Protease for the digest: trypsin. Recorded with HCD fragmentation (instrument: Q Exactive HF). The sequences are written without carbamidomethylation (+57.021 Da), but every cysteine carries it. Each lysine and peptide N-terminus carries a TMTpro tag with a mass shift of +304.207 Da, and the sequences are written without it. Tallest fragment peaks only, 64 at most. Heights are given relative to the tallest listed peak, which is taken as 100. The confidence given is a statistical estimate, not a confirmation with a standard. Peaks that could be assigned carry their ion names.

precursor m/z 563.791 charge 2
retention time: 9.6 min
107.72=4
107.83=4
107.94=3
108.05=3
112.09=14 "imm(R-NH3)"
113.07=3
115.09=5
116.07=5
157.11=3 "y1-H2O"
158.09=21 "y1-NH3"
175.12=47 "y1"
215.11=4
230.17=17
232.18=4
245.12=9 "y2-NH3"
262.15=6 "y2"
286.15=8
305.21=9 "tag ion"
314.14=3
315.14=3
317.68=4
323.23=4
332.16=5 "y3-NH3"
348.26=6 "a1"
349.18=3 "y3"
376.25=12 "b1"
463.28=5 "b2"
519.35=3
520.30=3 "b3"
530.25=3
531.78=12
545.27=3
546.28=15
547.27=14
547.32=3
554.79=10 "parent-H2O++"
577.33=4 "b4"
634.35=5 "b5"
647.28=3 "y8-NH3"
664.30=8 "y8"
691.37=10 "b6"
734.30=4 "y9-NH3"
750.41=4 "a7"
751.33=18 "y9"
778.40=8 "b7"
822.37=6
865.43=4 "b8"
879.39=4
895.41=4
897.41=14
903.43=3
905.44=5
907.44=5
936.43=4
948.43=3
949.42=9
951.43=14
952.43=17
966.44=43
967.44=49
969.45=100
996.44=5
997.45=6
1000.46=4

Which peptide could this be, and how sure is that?
ASGGGGSSSR
P(correct): 99%

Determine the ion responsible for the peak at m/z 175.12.
That peak, m/z 175.12, is y1: the last residue (R), charge 1+.